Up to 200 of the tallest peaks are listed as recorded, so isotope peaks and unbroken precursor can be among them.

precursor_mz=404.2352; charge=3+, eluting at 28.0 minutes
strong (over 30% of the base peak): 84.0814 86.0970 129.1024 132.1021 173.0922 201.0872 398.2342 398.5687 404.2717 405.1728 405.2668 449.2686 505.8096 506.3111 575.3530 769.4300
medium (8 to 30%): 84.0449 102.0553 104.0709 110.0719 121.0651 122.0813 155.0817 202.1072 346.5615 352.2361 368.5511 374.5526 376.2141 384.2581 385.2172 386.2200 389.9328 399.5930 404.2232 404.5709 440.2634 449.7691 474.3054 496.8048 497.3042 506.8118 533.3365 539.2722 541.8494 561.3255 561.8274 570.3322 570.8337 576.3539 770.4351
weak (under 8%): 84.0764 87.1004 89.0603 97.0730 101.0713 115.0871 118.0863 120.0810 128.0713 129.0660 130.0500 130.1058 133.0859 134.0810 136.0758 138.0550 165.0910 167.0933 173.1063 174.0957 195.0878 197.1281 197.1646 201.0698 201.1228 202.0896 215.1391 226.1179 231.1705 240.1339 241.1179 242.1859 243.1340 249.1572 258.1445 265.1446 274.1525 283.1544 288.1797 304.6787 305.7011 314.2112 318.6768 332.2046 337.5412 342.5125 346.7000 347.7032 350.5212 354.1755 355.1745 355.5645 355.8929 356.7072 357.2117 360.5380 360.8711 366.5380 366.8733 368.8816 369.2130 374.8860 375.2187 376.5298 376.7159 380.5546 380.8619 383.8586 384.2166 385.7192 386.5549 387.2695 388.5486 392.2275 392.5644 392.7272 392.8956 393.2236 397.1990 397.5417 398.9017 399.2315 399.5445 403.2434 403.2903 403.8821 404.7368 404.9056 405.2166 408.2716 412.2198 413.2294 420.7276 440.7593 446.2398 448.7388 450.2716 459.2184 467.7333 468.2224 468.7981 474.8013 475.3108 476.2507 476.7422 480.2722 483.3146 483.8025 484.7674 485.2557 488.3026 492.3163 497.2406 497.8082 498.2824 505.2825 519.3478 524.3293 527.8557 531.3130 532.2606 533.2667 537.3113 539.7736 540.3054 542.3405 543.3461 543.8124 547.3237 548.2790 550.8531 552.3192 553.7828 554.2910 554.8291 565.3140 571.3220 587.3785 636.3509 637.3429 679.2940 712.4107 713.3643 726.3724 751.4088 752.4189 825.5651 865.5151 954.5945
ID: AELKGHTSRVL
Chance of being right: 0.99
Alternative assignments: n/a
Modified residues: none
Formula: C52H91N17O16
Mass error: +0.7 ppm
Cleavages seen: 10 of 10
Protein match: Cell division cycle protein 20 homolog (CDC20, Q12834)
Position in protein: 437-447
Taxon: Homo sapiens
Precursor neutral mass: 1209.684 Da
Stretches of unproven order: none
Identified fragments: 84.0449 [Imm-E-H2O], 84.0814 [Imm-K-NH3], 86.0970 [Imm-L/I], 87.1004 [Imm-L/I+i], 102.0553 [Imm-E], 110.0719 [Imm-H], 132.1021 [y1], 167.0933 [int GH-CO], 173.0922 [a2], 174.0957 [a2+i], 195.0878 [int GH], 201.0872 [b2], 202.0896 [b2+i], 215.1391 [int EL-CO], 231.1705 [y2], 242.1859 [int LK], 243.1340 [int EL], 288.1797 [y5^2], 318.6768 [b6^2], 337.5412 [y9^3], 347.7032 [y6-H2O^2], 356.7072 [y6^2], 357.2117 [y6^2+i], 376.2141 [y7-H2O^2], 376.7159 [y7-H2O^2+i], 380.5546 [y10^3], 385.2172 [y7^2], 385.7192 [y7^2+i], 387.2695 [y3], 398.2342 [p-H2O^3], 398.5687 [p-H2O^3+i], 398.9017 [p-H2O^3+2i], 440.2634 [y8-H2O^2], 440.7593 [y8-NH3^2], 449.2686 [y8^2], 449.7691 [y8^2+i], 450.2716 [y8^2+2i], 474.3054 [y4], 475.3108 [y4+i], 496.8048 [y9-H2O^2], 497.3042 [y9-H2O^2+i], 497.8082 [y9-H2O^2+2i], 505.8096 [y9^2], 506.3111 [y9^2+i], 506.8118 [y9^2+2i], 540.3054 [b10^2], 561.3255 [y10-H2O^2], 561.8274 [y10-H2O^2+i], 570.3322 [y10^2], 570.8337 [y10^2+i], 575.3530 [y5], 576.3539 [y5+i], 636.3509 [b6], 712.4107 [y6], 769.4300 [y7], 770.4351 [y7+i]

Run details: The analysed material came from Homo sapiens. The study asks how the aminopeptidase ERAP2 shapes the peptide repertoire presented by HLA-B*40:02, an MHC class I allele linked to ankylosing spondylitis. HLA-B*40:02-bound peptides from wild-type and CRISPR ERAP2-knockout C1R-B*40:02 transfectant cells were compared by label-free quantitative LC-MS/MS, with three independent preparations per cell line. Which protease was used? None; the peptides were measured undigested. These are HCD spectra acquired on Q Exactive.